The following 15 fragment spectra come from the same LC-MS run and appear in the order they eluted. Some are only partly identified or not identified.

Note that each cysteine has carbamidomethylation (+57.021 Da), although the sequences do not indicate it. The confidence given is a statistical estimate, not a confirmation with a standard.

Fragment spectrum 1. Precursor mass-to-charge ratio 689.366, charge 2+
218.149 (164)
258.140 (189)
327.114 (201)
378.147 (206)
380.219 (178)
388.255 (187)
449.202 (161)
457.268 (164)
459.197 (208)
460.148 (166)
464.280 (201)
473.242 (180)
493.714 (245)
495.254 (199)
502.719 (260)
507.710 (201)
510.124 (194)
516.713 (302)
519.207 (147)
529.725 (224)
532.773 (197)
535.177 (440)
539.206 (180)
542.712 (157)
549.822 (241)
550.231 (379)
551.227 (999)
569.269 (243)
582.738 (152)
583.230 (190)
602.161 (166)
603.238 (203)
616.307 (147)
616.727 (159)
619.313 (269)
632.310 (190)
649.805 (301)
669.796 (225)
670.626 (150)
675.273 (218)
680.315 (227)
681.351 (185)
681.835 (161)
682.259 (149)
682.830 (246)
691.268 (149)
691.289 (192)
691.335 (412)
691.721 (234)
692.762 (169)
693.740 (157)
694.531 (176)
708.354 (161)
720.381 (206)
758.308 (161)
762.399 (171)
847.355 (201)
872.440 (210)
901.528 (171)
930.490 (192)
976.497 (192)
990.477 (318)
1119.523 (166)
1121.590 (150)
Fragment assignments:
388.255  y3+ +QIK
901.528  y8+
990.477  b9+
459.197  b4-H2O+
Possible peptides:
* KSTCGLLETQIK: 60%

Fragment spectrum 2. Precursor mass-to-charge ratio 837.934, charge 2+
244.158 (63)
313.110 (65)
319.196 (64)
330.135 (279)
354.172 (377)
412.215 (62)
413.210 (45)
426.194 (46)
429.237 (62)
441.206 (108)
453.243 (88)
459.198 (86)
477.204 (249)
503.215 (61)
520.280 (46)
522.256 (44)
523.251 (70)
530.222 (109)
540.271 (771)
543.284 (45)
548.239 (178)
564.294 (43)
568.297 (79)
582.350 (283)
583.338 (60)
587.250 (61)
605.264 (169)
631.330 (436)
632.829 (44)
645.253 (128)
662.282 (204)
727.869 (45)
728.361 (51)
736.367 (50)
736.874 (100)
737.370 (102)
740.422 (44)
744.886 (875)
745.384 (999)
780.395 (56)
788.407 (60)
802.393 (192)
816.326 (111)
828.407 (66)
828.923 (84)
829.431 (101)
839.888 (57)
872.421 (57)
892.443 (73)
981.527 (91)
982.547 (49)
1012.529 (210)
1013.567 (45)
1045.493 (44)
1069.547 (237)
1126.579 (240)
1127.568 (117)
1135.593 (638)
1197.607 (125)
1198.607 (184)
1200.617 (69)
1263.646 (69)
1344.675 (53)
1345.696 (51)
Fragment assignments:
582.350  y5+
740.422  y7+ +SA
981.527  y10+ +PSG
1135.593  y12+ +PG
568.297  y12++
1263.646  y13+ +Q
744.886  y15++ +PQ
788.407  y16++ +S
412.215  b4+
540.271  b5+ +Q
736.367  y15-NH3++
522.256  b5-H2O+
523.251  b5-NH3+
828.923  precursor-H2O++
829.431  precursor-NH3++
354.172  int PQQ
441.206  int SPQQ
745.384  y15++ isotope
Possible peptides:
* VSPQQPGPSGSAPQLPK: 90%
Monoisotopic mass: 1673.8737 Da

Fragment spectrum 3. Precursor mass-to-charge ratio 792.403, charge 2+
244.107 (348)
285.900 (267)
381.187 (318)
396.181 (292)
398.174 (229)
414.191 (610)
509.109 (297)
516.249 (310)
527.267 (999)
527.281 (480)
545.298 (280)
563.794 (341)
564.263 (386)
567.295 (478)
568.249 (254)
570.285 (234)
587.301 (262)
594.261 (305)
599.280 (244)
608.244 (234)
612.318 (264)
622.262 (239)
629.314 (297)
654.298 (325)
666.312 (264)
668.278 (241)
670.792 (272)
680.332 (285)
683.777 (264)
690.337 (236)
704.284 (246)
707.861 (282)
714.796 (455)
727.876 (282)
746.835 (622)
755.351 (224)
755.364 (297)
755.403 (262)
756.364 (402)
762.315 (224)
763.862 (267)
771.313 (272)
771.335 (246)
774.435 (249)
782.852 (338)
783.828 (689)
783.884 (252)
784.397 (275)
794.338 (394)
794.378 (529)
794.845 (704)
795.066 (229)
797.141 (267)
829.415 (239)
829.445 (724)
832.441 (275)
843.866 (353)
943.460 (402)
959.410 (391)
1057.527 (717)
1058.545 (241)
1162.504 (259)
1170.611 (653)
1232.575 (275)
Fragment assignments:
545.298  y4+
829.445  y7+ +GNI
1057.527  y9+ +NN
1170.611  y10+ +I
414.191  b4+
527.281  b5+ +I
755.364  b7+ +NN
755.403  y6-NH3+
396.181  b4-H2O+
794.378  b8-H2O+
783.884  precursor-NH3++
Possible peptides:
* IGNEINNGNIELQR: 90%
Monoisotopic mass: 1582.8063 Da

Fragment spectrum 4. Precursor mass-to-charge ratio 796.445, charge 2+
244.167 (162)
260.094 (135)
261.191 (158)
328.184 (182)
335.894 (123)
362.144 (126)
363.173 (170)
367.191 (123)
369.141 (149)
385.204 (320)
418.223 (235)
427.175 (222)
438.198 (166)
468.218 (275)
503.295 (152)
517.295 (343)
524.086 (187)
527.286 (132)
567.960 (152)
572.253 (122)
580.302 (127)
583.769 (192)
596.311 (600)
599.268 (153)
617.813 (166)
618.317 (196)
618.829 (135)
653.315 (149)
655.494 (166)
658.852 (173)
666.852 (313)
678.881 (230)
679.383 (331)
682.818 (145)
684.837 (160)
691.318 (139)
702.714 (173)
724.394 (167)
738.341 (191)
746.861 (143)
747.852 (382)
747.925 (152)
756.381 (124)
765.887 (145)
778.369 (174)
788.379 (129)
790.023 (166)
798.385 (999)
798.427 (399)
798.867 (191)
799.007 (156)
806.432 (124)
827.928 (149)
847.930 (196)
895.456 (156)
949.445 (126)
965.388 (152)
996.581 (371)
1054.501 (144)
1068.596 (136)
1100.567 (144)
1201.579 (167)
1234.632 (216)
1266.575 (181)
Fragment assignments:
996.581  y9+
468.218  b5+
596.311  b6+ +K
666.852  b13++
Possible peptides:
* VHSSGKPIPACVVLK: 60%

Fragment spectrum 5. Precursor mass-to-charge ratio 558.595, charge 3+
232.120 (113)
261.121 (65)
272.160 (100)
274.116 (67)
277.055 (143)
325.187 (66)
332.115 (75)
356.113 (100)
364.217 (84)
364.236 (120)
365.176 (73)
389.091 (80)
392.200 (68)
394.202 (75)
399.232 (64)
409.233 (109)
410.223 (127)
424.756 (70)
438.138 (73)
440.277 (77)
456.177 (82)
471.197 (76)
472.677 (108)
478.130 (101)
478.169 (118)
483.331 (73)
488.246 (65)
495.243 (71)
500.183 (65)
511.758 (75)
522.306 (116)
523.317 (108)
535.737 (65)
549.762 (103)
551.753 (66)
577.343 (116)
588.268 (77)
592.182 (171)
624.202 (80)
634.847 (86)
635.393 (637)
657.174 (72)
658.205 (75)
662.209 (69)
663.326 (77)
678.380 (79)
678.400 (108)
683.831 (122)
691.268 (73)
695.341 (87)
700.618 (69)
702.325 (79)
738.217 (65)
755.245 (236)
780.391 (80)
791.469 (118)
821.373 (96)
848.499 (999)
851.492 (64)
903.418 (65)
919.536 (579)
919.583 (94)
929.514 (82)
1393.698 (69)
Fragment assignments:
409.233  y3+ +HPR
522.306  y4+ +L
635.393  y5+ +L
791.469  y7+ +GV
848.499  y8+ +G
424.756  y8++
919.536  y9+ +A
478.130  b4+
592.182  b5+ +N
755.245  b6+ +Y
392.200  y3-NH3+
389.091  b3-H2O+
738.217  b6-NH3+
Possible peptides:
* MCDANYAGGVLLHPR: 90%
Monoisotopic mass: 1672.7814 Da

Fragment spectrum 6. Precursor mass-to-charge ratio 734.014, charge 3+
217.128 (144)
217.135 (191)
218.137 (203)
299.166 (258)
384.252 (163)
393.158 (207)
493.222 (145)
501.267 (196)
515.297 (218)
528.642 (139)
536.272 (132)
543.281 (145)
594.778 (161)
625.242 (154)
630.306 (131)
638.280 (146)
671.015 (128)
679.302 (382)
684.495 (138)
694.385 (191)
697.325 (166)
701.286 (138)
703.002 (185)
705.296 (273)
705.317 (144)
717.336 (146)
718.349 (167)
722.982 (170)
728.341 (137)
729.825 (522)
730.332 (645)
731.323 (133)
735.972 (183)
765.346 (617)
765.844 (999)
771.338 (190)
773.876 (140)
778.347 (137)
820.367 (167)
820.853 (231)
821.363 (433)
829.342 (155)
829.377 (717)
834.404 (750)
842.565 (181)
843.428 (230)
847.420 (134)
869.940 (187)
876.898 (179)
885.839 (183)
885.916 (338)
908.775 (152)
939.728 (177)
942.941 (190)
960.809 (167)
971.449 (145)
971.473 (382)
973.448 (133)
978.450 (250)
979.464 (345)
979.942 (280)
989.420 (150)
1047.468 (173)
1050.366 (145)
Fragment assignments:
501.267  y5+
630.306  y6+ +E
834.404  y8+ +GF
971.473  y9+ +H
679.302  y13++
729.825  y14++ +T
765.346  y15++ +A
829.377  y16++ +Q
942.941  y18++ +NL
978.450  y19++ +A
543.281  b5+
843.428  b8+ +QAT
885.916  b17++
820.367  y16-H2O++
820.853  y16-NH3++
876.898  b17-H2O++
217.135  a2+
515.297  a5+
728.341  precursor-NH3+++
299.166  int LAN
730.332  y14++ isotope
765.844  y15++ isotope
Possible peptides:
* MLANLQATGDDVHGFEAPGTR: 90%
Monoisotopic mass: 2199.0379 Da

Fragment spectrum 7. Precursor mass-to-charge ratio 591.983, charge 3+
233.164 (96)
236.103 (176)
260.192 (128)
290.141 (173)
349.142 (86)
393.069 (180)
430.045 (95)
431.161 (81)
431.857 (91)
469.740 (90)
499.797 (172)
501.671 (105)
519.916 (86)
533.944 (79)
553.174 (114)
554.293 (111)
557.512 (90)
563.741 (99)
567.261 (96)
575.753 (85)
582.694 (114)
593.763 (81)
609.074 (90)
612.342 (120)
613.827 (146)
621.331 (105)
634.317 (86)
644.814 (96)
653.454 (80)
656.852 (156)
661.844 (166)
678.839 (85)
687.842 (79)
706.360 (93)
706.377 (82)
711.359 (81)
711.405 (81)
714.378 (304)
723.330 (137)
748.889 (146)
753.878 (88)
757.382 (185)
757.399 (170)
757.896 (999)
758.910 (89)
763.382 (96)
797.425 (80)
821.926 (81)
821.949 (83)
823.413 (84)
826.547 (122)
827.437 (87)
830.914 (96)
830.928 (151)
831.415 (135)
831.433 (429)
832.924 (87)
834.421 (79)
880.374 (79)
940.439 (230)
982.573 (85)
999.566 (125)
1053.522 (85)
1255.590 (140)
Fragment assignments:
260.192  y2+ +LK
826.547  y7+
499.797  y9++ +GD
621.331  y11++ +QD
656.852  y12++ +A
757.399  y14++ +SN
830.928  y15++ +F
757.896  b14++
612.342  y11-H2O++
821.926  y15-H2O++
748.889  b14-H2O++
233.164  a2+
Possible peptides:
* LFSNAQDGDRPLSILK: 90%
Monoisotopic mass: 1772.9421 Da

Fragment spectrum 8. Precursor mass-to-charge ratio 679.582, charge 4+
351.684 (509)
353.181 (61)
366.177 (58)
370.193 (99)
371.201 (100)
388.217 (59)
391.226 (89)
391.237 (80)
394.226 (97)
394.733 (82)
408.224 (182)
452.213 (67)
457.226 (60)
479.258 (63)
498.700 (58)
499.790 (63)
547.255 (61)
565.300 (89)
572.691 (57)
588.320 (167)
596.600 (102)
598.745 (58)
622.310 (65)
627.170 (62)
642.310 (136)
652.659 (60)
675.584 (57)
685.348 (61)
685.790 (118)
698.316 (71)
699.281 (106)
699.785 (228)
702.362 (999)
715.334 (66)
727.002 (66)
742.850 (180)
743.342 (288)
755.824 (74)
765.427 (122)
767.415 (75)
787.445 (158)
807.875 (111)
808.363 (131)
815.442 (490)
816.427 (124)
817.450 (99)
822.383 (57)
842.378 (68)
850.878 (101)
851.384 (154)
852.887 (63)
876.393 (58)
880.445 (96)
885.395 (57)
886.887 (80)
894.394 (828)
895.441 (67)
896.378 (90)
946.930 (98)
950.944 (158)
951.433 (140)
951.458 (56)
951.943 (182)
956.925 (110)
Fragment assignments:
391.237  y3+ +LMK
765.427  y6+ +INF
880.445  y7+ +D
642.310  y10++ +HEH
742.850  y13++ +GGS
850.878  y15++ +SE
894.394  y16++ +S
596.600  y16+++
950.944  y17++ +L
822.383  y22+++
588.320  b5+
702.362  b6+ +N
351.684  b6++
815.442  b7+ +L
408.224  b7++
842.378  y15-NH3++
885.395  y16-H2O++
370.193  b3-H2O+
457.226  b4-H2O+
685.348  b6-NH3+
787.445  a7+
366.177  int HDI
851.384  y15++ isotope
Possible peptides:
* HLHSLNLLSSEGGSHEHDINFLMK: 90%
Monoisotopic mass: 2714.3235 Da

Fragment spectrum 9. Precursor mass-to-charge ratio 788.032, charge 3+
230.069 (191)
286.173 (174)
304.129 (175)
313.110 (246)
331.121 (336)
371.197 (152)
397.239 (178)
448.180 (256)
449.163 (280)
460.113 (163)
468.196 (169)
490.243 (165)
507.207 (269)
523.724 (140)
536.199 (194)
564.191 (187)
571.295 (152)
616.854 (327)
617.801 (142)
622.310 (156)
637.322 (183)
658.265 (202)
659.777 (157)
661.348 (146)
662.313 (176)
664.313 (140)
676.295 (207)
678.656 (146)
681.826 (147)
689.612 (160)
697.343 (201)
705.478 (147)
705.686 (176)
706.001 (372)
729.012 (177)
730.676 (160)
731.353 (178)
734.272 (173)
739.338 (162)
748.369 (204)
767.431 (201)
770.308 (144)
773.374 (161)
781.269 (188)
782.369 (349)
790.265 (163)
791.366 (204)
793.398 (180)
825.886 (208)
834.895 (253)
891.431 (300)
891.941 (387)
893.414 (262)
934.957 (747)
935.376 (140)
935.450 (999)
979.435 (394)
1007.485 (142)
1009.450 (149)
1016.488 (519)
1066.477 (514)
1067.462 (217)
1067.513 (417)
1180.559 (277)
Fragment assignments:
371.197  y3+ +SHK
662.313  y5+ +YQ
791.366  y6+ +E
979.435  y8+ +ST
1066.477  y9+ +S
697.343  y12++ +LTL
834.895  y15++ +SST
891.431  y16++ +L
934.957  y17++ +S
1016.488  y18++ +Y
331.121  b3+ +DNT
825.886  y15-H2O++
1007.485  y18-H2O++
313.110  b3-H2O+
564.191  b5-NH3+
676.295  b6-H2O+
782.369  precursor-NH3+++
891.941  y16++ isotope
Possible peptides:
* DNTYSLSSTLTLSSTEYQSHK: 90%
Monoisotopic mass: 2361.0972 Da

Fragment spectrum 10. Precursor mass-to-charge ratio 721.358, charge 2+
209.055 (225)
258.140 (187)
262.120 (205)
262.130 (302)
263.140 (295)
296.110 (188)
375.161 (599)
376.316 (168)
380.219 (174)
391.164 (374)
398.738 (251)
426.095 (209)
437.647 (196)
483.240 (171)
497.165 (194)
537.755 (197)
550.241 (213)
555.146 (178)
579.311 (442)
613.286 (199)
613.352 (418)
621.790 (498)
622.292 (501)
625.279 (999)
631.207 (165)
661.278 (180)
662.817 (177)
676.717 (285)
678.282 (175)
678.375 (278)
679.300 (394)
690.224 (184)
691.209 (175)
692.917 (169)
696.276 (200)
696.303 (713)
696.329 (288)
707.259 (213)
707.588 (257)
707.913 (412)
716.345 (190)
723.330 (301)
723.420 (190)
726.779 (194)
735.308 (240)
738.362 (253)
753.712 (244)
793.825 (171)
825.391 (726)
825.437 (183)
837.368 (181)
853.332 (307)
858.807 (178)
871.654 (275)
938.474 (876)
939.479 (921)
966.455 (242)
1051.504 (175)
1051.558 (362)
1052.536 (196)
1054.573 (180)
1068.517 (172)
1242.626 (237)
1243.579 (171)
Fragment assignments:
625.279  y5+
738.362  y6+ +L
825.391  y7+ +S
938.474  y8+ +I
1051.558  y9+ +L
262.120  b2+ +FN
391.164  b3+ +E
258.140  y2-H2O+
550.241  y4-H2O+
939.479  y8+ isotope
Possible peptides:
* FNELISLGEYEK: 99%
Monoisotopic mass: 1440.7137 Da

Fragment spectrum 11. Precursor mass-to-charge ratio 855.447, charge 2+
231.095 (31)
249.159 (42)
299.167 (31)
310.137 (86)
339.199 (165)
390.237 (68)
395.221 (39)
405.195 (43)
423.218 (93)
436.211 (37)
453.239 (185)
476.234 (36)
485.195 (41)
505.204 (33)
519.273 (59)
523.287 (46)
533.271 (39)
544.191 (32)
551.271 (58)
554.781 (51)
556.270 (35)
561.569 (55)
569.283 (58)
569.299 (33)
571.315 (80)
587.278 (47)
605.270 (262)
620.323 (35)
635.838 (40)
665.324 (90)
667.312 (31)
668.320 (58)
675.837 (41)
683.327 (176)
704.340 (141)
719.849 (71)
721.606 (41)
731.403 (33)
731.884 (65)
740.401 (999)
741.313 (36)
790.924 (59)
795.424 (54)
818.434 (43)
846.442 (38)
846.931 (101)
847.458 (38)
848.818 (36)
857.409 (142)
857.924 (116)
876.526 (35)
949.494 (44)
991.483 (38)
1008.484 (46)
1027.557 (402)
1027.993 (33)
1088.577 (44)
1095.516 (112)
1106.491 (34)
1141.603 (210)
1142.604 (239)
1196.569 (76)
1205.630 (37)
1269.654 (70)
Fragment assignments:
405.195  y3+ +EEK
476.234  y4+ +A
605.270  y5+ +E
704.340  y6+ +V
1027.557  y9+ +PLL
1141.603  y10+ +N
571.315  y10++
1269.654  y11+ +Q
740.401  y13++ +PL
790.924  y14++ +T
231.095  b2+ +ET
569.299  b5+ +PLQ
683.327  b6+ +N
731.403  y13-H2O++
731.884  y13-NH3++
310.137  b3-H2O+
423.218  b4-H2O+
551.271  b5-H2O+
665.324  b6-H2O+
1088.577  b10-NH3+
846.442  precursor-H2O++
846.931  precursor-NH3++
339.199  int PLQ
453.239  int PLQN
1142.604  y10+ isotope
Possible peptides:
* ETPLQNPLLVEAEEK: 99%
Monoisotopic mass: 1708.8883 Da

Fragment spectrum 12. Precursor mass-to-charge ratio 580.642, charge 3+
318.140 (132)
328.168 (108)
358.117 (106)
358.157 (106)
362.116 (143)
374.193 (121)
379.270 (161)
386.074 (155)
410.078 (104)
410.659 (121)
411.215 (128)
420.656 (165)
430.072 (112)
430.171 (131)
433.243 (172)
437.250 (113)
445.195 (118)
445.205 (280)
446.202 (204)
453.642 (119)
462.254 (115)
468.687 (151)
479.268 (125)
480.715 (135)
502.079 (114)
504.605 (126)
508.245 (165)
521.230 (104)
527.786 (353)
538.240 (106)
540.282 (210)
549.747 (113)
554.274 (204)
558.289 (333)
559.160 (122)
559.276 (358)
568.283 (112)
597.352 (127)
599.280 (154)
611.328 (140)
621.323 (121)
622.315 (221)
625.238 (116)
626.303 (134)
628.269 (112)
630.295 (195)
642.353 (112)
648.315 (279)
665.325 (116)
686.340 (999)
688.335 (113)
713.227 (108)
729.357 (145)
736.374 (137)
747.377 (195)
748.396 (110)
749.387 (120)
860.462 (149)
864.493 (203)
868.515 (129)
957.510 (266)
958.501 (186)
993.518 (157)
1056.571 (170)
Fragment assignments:
648.315  y6+
747.377  y7+ +V
374.193  y7++
860.462  y8+ +L
957.510  y9+ +P
479.268  y9++
527.786  y10++ +P
748.396  y14++
445.205  b4+
558.289  b5+ +I
686.340  b6+ +Q
993.518  b9+ +PPL
630.295  y6-H2O+
729.357  y7-H2O+
540.282  b5-H2O+
358.157  int VEE
Possible peptides:
* FPAEIQPPLVEEATAK: 99%
Monoisotopic mass: 1738.9142 Da

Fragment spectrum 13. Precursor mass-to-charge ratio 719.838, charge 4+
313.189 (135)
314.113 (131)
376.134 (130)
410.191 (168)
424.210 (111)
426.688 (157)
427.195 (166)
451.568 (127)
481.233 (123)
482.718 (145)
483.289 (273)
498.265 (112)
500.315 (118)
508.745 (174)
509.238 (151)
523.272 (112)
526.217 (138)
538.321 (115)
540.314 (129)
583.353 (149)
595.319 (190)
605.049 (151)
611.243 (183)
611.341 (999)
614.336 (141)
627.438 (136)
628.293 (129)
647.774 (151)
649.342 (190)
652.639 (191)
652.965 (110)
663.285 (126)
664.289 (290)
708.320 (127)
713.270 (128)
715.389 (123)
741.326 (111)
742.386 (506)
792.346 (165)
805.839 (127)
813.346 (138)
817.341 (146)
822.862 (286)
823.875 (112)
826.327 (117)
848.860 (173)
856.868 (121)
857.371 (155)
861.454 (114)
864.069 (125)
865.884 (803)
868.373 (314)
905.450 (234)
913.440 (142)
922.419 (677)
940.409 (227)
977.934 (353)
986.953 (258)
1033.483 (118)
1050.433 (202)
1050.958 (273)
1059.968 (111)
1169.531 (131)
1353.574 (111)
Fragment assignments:
664.289  y5+
792.346  y6+ +Q
1033.483  y8+ +QL
865.884  y14++
313.189  b3+ +LQA
540.314  b5+ +VQ
611.341  b6+ +A
742.386  b7+ +M
905.450  b8+ +Y
922.419  b16++
508.745  y8-NH3++
813.346  y13-H2O++
856.868  y14-H2O++
857.371  y14-NH3++
913.440  b16-H2O++
977.934  b17-NH3++
583.353  a6+
Possible peptides:
* LQAVQAMYQISQEEHSQLQEQMEK: 90%
Monoisotopic mass: 2875.3480 Da

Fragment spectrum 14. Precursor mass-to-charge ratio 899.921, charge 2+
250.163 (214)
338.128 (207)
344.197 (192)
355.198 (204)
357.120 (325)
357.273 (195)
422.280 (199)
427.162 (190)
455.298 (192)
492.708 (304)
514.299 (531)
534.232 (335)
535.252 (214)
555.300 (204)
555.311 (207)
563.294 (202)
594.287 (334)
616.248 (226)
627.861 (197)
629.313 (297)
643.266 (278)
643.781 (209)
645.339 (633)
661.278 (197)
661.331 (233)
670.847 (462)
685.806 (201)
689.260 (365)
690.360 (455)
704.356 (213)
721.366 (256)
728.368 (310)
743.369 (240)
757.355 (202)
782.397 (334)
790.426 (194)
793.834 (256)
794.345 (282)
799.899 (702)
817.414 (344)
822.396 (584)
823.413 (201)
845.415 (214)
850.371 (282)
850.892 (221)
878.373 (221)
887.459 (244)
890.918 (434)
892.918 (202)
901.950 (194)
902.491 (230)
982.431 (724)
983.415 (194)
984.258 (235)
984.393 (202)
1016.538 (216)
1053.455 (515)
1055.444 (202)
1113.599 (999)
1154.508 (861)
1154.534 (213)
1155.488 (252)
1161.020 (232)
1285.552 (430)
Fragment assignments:
594.287  y5+
822.396  y7+ +DL
982.431  y8+ +C
1053.455  y9+ +A
1154.508  y10+ +T
1285.552  y11+ +M
643.266  y11++
793.834  y14++ +GLM
514.299  b5+
645.339  b6+ +M
817.414  b8+ +TA
728.368  b7-H2O+
890.918  precursor-H2O++
Possible peptides:
* VIGLMMTACDLCSVTK: 90%
Monoisotopic mass: 1797.8497 Da

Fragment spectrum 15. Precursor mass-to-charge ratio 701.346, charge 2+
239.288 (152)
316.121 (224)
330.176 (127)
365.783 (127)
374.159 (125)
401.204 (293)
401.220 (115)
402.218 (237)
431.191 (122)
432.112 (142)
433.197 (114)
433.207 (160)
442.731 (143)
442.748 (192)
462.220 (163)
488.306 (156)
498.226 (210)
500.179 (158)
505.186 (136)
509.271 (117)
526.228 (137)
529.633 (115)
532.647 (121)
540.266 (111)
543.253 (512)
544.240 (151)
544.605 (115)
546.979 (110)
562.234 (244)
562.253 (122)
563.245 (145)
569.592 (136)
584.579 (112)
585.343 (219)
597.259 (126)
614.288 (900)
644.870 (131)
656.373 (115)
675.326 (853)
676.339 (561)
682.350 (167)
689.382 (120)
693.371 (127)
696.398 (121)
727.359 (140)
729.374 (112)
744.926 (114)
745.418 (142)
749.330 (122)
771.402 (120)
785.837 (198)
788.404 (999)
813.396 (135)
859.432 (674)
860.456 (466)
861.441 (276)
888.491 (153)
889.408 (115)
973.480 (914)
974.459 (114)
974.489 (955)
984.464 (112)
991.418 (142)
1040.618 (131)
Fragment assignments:
433.207  y3+ +EER
562.253  y4+ +E
675.326  y5+ +I
788.404  y6+ +I
859.432  y7+ +A
973.480  y8+ +N
543.253  b5+
614.288  b6+ +A
727.359  b7+ +I
544.240  y4-H2O+
771.402  y6-NH3+
526.228  b5-NH3+
597.259  b6-NH3+
974.489  y8+ isotope
Possible peptides:
* [Gln->pyro-Glu]-QGFINAIIEEER: 99%
Monoisotopic mass: 1400.6936 Da

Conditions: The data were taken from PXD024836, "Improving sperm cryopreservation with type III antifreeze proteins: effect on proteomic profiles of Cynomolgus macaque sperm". Sample conditions: organism: Macaca fascicularis; material: sperm. Protease: trypsin. For these measurements the instrument was timsTOF Pro.